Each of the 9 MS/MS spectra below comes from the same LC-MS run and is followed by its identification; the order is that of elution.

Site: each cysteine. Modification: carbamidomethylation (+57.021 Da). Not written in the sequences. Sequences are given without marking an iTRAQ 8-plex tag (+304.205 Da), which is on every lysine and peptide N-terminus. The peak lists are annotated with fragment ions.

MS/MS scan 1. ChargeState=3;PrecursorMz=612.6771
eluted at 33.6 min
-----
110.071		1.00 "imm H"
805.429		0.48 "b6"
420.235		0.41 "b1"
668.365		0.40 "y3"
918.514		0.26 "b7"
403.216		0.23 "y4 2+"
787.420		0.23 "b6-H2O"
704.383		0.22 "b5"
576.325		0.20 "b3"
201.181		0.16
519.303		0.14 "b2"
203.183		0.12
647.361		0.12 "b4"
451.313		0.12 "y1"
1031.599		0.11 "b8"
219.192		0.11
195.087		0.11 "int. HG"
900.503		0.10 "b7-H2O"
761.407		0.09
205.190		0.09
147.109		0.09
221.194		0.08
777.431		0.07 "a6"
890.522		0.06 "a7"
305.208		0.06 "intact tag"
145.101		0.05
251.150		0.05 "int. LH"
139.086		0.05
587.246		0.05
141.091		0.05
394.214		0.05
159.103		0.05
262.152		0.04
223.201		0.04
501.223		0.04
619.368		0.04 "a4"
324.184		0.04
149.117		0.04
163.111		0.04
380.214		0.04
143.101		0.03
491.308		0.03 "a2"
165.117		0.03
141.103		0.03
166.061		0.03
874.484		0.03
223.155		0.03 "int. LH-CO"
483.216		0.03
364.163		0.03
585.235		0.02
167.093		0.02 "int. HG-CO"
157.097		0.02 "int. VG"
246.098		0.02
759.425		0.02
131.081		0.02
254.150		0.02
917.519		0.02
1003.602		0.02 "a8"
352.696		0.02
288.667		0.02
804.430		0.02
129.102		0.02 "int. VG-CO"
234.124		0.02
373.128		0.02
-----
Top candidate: DVGAGTLLHGCK
How sure: almost certain

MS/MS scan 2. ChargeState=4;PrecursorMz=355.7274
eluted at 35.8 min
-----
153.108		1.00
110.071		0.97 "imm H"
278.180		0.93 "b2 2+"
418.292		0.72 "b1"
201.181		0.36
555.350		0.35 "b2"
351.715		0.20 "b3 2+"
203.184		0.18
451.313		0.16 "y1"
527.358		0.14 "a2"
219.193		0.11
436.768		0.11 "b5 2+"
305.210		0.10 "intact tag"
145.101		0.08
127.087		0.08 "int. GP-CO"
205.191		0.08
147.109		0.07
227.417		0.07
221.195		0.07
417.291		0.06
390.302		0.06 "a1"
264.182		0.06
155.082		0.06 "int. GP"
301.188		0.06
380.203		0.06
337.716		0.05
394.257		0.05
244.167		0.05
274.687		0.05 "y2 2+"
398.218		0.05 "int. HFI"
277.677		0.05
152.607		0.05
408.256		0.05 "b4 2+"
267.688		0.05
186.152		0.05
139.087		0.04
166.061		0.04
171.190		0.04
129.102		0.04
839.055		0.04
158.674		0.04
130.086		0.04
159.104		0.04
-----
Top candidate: IHFIGPK
How sure: almost certain

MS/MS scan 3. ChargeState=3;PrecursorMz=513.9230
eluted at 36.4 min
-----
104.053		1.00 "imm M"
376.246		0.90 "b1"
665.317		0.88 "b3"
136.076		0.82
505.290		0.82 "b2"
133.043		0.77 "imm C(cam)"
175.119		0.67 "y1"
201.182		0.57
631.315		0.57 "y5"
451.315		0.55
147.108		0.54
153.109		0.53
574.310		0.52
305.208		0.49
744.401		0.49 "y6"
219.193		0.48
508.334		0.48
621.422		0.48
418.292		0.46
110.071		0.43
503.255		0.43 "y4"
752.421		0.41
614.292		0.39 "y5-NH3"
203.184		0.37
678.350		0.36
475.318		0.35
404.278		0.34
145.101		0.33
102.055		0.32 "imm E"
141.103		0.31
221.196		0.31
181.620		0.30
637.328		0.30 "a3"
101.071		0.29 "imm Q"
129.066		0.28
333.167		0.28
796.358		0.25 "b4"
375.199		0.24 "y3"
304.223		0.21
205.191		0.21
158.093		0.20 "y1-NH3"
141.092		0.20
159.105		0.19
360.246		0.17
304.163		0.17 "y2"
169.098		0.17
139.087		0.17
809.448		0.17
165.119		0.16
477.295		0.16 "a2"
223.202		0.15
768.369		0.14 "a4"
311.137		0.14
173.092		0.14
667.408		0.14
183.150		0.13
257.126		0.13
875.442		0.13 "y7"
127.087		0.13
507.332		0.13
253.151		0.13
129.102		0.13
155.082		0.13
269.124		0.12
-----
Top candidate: AECMLQQAER
How sure: almost certain

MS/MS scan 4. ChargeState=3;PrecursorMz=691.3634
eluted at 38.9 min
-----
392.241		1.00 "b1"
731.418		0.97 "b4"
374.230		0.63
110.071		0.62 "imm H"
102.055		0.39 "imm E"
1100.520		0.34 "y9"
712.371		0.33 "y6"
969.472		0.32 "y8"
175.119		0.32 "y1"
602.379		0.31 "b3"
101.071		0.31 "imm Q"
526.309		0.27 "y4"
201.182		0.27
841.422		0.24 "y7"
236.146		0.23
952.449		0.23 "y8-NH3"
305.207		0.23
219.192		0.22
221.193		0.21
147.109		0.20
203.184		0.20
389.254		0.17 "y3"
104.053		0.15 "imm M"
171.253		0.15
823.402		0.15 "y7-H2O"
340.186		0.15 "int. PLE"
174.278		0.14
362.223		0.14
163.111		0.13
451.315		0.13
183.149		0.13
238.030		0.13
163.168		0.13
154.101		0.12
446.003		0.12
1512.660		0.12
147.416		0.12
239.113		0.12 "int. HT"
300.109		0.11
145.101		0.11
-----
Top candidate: SPLELQMQEGEHTIR
How sure: almost certain

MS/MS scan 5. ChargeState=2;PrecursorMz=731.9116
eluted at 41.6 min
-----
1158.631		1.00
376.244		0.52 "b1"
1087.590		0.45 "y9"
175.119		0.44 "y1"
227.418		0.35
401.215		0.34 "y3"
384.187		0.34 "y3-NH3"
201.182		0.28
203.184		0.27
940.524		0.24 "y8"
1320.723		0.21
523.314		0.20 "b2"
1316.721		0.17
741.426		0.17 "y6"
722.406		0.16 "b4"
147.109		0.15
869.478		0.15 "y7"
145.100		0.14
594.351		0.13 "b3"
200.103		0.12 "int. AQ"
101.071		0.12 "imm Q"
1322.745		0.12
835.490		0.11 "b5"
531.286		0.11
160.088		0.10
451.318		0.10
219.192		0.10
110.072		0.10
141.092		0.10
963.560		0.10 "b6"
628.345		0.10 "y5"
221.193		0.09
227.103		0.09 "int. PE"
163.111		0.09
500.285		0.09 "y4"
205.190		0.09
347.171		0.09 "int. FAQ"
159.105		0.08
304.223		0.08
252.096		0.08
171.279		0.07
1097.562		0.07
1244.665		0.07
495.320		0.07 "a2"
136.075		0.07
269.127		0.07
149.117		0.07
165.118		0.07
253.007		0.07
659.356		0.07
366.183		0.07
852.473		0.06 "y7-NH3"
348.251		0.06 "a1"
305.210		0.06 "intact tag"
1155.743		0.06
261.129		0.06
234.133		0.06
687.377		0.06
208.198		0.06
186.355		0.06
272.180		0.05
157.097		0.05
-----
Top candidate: AFAQLQVPER
How sure: highly likely

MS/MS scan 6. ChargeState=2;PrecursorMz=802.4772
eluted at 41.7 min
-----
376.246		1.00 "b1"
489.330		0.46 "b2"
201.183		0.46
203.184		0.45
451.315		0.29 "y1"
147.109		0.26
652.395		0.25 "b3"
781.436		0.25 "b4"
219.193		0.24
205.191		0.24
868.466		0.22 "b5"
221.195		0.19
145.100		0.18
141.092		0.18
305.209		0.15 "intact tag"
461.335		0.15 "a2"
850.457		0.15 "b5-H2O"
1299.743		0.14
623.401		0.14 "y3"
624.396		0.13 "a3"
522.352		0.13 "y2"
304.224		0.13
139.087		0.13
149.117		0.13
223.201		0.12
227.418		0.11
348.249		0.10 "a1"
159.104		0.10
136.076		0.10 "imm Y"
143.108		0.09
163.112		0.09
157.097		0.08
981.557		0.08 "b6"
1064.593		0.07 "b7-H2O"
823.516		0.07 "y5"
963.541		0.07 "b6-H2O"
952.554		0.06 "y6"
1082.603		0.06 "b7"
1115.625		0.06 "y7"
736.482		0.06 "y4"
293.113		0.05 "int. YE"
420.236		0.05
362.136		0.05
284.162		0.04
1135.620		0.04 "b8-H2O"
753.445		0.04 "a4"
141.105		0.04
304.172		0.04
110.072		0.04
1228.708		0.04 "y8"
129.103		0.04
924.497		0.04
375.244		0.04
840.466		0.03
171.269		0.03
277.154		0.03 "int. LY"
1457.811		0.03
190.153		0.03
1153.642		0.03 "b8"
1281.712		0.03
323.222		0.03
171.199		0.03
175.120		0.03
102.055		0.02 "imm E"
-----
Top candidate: ALYESLTAK
How sure: almost certain

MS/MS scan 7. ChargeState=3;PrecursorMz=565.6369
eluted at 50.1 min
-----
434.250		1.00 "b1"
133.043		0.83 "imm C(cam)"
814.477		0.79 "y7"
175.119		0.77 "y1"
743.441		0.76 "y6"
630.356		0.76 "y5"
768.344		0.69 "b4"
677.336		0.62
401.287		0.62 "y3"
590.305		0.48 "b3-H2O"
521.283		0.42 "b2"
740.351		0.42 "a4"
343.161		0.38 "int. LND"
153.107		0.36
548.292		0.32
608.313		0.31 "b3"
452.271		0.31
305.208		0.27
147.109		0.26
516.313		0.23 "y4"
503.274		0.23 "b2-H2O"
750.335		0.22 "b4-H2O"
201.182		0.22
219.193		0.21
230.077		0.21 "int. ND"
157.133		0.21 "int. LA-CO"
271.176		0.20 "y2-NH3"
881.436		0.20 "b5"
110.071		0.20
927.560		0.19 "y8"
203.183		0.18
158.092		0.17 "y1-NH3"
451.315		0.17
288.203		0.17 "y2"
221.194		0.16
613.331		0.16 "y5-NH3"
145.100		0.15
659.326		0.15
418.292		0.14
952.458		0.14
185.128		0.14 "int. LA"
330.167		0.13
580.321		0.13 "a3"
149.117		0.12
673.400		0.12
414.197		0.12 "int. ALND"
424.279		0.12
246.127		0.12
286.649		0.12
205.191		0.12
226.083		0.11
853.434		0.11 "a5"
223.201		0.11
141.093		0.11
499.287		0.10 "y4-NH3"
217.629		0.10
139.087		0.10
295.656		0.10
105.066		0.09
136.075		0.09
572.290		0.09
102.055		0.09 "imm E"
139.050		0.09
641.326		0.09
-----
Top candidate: ESSCLALNDLLR
How sure: almost certain

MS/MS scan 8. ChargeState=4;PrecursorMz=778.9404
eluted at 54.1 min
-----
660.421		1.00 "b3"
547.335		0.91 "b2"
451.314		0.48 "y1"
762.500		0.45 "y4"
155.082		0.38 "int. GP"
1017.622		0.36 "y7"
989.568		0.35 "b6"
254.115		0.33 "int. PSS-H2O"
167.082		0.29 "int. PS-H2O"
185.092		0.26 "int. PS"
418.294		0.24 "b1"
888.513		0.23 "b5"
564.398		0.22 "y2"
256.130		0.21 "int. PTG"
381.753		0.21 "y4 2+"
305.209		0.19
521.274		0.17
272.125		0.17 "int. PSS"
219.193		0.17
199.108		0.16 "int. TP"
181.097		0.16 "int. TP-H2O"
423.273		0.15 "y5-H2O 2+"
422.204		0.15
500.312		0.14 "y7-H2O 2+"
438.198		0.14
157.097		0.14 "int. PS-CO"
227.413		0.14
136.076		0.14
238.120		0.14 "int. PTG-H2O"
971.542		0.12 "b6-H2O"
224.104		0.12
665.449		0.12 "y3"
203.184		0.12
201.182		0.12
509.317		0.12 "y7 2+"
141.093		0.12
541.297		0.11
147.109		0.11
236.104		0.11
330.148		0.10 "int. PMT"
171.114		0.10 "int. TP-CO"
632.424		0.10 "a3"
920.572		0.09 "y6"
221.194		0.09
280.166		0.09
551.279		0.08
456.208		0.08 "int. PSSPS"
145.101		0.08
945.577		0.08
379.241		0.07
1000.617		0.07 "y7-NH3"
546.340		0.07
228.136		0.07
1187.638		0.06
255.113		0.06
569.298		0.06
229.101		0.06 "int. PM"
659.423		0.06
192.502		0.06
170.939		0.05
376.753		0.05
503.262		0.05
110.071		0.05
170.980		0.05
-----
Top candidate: IEIPMTPTGPSVPSSPSIPGTPTLK
How sure: highly likely

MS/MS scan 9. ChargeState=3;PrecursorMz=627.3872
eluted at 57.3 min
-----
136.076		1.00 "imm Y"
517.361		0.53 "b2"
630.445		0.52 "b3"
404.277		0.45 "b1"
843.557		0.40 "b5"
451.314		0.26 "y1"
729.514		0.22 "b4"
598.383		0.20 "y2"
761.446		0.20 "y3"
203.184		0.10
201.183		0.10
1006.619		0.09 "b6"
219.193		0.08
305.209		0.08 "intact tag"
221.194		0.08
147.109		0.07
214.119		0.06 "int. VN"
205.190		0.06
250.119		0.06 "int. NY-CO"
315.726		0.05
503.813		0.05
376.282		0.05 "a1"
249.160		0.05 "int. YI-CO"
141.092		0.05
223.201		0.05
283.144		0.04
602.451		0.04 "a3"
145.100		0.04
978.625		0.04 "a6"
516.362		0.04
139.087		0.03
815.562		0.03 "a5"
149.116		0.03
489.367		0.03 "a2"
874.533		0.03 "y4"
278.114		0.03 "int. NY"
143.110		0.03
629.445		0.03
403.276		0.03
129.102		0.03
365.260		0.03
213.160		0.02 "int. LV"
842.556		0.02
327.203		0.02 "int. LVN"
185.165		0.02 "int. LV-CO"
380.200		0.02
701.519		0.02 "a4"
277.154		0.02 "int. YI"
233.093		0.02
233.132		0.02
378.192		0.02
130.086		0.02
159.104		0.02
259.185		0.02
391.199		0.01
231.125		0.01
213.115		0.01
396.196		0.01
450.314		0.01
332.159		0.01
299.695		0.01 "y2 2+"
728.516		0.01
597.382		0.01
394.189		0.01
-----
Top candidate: VILVNYIYFK
How sure: almost certain

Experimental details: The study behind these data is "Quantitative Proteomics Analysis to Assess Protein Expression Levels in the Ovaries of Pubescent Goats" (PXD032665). The sample originates from Capra hircus. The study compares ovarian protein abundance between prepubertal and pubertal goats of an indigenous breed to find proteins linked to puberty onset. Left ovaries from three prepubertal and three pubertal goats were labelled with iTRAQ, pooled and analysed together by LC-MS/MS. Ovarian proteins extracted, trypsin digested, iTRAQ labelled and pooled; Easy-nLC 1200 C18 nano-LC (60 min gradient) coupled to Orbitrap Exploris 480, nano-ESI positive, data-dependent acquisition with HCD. Sample conditions: strain: Anhui white goat; material: ovary; itraq mix: prepubertal and pubertal ovaries. The digesting enzyme was trypsin.